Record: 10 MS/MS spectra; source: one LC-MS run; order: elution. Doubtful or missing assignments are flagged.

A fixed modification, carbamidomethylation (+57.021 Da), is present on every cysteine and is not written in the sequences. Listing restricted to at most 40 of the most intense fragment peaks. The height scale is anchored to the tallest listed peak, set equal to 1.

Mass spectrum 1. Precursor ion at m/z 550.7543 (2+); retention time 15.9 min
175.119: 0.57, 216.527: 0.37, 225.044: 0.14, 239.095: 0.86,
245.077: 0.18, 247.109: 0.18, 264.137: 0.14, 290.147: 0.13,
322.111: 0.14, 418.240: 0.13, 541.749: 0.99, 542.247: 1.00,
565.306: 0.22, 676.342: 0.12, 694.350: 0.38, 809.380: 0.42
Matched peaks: 175.12 is y_1 +R, 290.15 is y_2 +D, 418.24 is y_3 +K, 565.31 is y_4 +F, 694.35 is y_5 +E, 809.38 is y_6 +D, 676.34 is y_5-H2O, 264.14 is a_2, 541.75 is p-H2O 2+, 542.25 is p-NH3 2+, 245.08 is int(DE)
Top candidate: QYDEFKDR (confidence 99%)
Mods: none
Molecular formula: C48H69N13O17
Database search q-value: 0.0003
Residues whose order the peaks leave open: Q1-Y2

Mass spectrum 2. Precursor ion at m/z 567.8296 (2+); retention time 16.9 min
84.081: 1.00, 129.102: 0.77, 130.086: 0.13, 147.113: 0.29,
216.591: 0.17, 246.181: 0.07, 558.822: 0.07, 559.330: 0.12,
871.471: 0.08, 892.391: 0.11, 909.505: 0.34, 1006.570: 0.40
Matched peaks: 147.11 is y_1 +K, 246.18 is y_2 +V, 909.51 is y_8, 1006.57 is y_9 +P, 559.33 is b_5, 129.10 is y_1-H2O, 130.09 is y_1-NH3, 871.47 is b_8-H2O, 558.82 is p-H2O 2+, 84.08 is imm K-NH3
Top candidate: KPGYLTQTVK (confidence 99%)
Mods: none
Molecular formula: C52H87N13O15
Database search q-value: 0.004
Residues whose order the peaks leave open: G3-L5, T6-T8

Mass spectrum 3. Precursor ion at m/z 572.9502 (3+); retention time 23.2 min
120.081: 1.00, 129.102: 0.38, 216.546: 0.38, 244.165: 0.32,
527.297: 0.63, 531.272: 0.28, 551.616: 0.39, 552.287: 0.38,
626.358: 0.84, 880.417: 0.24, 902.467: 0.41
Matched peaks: 244.17 is y_2 +PK, 531.27 is y_5 +GET, 527.30 is b_4, 626.36 is b_5 +V, 902.47 is b_7 +FE, 129.10 is y_1-H2O, 551.62 is p-CH4SO 3+, 120.08 is imm F
Top candidate: RLEQVFEM[Oxidation]HGETPK (confidence 90%)
Mods: oxidation on M8
Molecular formula: C74H117N21O24S
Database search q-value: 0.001
Residues whose order the peaks leave open: R1-Q4, F6-E7, M8-H9, G10-T12, P13-K14

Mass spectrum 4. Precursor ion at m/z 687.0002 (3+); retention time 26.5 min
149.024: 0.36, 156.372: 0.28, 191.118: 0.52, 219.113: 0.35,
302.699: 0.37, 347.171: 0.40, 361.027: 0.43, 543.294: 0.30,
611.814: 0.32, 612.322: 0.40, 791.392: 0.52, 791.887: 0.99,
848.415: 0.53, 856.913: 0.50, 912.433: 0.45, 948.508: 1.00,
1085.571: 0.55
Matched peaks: 948.51 is y_9, 1085.57 is y_10 +H, 543.29 is y_10 2+, 611.81 is y_11 2+ +H, 791.39 is y_14 2+ +MID, 856.91 is y_15 2+ +M, 219.11 is b_2 +FA, 347.17 is b_3 +Q, 912.43 is y_16-NH3 2+, 191.12 is a_2, 791.89 is y_14 2+ M+1
Top candidate: FAQMMIDHHTQTTAATVR (confidence 90%)
Mods: none
Molecular formula: C87H139N27O27S2
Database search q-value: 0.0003
Residues whose order the peaks leave open: F1-A2, M5-D7, T10-R18

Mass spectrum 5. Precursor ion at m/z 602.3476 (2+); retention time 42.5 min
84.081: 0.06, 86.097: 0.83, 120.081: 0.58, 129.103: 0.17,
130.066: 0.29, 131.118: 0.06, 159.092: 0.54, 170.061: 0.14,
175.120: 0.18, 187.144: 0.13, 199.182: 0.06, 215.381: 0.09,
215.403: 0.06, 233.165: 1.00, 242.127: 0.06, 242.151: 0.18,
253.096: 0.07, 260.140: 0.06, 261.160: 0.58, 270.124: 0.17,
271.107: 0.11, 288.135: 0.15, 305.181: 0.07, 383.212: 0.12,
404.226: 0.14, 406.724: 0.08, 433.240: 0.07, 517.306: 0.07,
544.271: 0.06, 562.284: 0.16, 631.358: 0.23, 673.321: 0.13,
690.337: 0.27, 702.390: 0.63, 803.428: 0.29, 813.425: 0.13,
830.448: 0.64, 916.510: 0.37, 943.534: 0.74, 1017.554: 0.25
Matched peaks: 175.12 is y_1 +R, 404.23 is y_3 +TQ, 517.31 is y_4 +I, 631.36 is y_5 +N, 702.39 is y_6 +A, 830.45 is y_7 +Q, 943.53 is y_8 +I, 261.16 is b_2 +FI, 813.43 is y_7-NH3, 406.72 is y_7-H2O 2+, 233.17 is a_2, 242.15 is int(IQ), 86.10 is imm L/I, 120.08 is imm F
Top candidate: FIIQANITQR (confidence 99%)
Mods: none
Molecular formula: C54H90N16O15
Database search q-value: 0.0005
Residues whose order the peaks leave open: F1-I2, T8-Q9

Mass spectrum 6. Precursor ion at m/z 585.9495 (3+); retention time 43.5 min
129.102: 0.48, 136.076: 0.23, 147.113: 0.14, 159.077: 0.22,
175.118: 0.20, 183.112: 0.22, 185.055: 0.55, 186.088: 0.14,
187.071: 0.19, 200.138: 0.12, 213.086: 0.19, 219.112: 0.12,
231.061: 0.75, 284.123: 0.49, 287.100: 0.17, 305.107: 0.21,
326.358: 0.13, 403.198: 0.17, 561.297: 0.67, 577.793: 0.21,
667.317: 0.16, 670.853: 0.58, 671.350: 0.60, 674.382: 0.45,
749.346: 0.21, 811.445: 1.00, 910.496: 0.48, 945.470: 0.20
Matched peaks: 175.12 is y_1 +R, 561.30 is y_5, 674.38 is y_6 +I, 811.45 is y_7 +H, 910.50 is y_8 +V, 670.85 is y_12 2+, 231.06 is b_2 +DD, 159.08 is int(SA), 186.09 is int(GQ), 187.07 is int(DA), 213.09 is int(PD), 219.11 is int(AF), 284.12 is int(PDA), 667.32 is int(PDAFVH), 671.35 is y_12 2+ M+1
Top candidate: DDGQPDAFVHISAVER (confidence 90%)
Mods: none
Molecular formula: C75H114N22O27
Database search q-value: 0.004
Residues whose order the peaks leave open: G3-Q4, P5-F8, S12-E15

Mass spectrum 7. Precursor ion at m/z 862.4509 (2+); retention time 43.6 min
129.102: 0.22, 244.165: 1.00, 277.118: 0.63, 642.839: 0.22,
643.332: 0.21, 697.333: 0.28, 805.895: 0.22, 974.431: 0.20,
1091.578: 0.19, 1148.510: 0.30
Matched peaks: 244.17 is y_2 +PK, 277.12 is b_2 +FE, 129.10 is y_1-H2O
Top candidate: FELQDAAYKDSVLPK (confidence 60%); else other (confidence 40%)

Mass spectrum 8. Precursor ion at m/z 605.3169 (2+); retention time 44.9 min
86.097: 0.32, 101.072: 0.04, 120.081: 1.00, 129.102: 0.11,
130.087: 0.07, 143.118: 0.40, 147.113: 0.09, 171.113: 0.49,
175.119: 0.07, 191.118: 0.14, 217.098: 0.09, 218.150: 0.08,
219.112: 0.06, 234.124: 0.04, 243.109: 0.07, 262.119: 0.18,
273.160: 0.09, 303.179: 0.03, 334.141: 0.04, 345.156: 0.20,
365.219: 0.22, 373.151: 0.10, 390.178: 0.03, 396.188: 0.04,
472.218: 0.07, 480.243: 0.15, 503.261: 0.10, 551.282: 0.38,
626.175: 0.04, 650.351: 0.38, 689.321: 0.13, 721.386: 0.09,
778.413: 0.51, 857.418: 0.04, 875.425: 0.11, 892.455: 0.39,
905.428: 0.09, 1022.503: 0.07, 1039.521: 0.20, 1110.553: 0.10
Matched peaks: 147.11 is y_1 +K, 218.15 is y_2 +A, 365.22 is y_3 +F, 480.24 is y_4 +D, 551.28 is y_5 +A, 650.35 is y_6 +V, 721.39 is y_7 +A, 778.41 is y_8 +G, 892.46 is y_9 +N, 1039.52 is y_10 +F, 1110.55 is y_11 +A, 171.11 is b_2 +VA, 129.10 is y_1-H2O, 130.09 is y_1-NH3, 875.43 is y_9-NH3, 1022.50 is y_10-NH3, 472.22 is b_5-NH3, 143.12 is a_2, 191.12 is int(AF-CO), 219.11 is int(AF), 234.12 is int(FN-CO), 243.11 is int(NGA), 262.12 is int(FN), 334.14 is int(ADF), 390.18 is int(AFNG), 120.08 is imm F
Top candidate: VAFNGAVADFAK (confidence 99%)
Mods: none
Molecular formula: C56H84N14O16
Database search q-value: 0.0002
Residues whose order the peaks leave open: none

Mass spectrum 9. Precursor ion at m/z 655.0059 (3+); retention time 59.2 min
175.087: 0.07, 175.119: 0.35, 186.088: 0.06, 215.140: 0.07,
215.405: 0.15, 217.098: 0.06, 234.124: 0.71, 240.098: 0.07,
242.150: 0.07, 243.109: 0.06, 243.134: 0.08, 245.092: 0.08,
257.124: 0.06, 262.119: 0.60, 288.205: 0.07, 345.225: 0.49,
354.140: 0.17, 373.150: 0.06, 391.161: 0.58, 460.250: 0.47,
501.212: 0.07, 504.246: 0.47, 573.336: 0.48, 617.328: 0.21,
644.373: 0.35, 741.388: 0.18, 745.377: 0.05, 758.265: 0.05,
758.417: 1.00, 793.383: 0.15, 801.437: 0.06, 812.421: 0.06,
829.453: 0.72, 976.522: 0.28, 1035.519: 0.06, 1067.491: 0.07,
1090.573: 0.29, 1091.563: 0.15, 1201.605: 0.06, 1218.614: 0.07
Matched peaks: 175.12 is y_1 +R, 345.23 is y_3 +AV, 460.25 is y_4 +D, 573.34 is y_5 +I, 644.37 is y_6 +A, 758.42 is y_7 +N, 829.45 is y_8 +A, 976.52 is y_9 +F, 1090.57 is y_10 +N, 1218.61 is y_11 +Q, 262.12 is b_2 +NF, 391.16 is b_3 +E, 504.25 is b_4 +L, 617.33 is b_5 +I, 741.39 is y_7-NH3, 812.42 is y_8-NH3, 1201.61 is y_11-NH3, 245.09 is b_2-NH3, 373.15 is b_3-H2O, 234.12 is a_2, 186.09 is int(AN), 215.14 is int(EL-CO), 242.15 is int(IQ), 243.11 is int(QN), 243.13 is int(EL), 257.12 is int(QQ)
Top candidate: NFELIQQNFANAIDAVR (confidence 99%)
Mods: none
Molecular formula: C87H135N25O27
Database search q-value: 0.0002
Residues whose order the peaks leave open: N1-F2, A15-V16

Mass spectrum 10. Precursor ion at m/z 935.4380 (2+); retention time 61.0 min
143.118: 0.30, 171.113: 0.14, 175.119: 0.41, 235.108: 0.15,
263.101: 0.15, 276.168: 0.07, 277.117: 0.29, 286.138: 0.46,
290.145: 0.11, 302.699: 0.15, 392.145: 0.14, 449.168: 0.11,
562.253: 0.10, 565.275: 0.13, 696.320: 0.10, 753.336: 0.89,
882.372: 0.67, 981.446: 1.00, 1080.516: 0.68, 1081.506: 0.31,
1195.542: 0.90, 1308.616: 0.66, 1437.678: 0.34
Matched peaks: 175.12 is y_1 +R, 290.15 is y_2 +D, 565.28 is y_4 +QF, 696.32 is y_5 +M, 753.34 is y_6 +G, 882.37 is y_7 +E, 981.45 is y_8 +V, 1080.52 is y_9 +V, 1195.54 is y_10 +D, 1308.62 is y_11 +L, 1437.68 is y_12 +E, 171.11 is b_2 +GL, 286.14 is b_3 +D, 562.25 is b_5 +FE, 143.12 is a_2, 235.11 is int(DF-CO), 263.10 is int(DF), 277.12 is int(FE), 392.15 is int(DFE)
Top candidate: GLDFELDVVEGMQFDR (confidence 99%)
Mods: none
Molecular formula: C82H124N20O28S
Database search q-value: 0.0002
Residues whose order the peaks leave open: G1-L2, Q13-F14

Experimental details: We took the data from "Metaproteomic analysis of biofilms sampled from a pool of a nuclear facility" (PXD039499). Sample conditions: organism: biofilm bacterial community (Sphingomonas, Caulobacter, Acidovorax); material: biofilm scraped from pool wall; setting: storage pool for radioactive materials in a nuclear facility. Digestion enzyme: trypsin. Instrument | Q Exactive HF.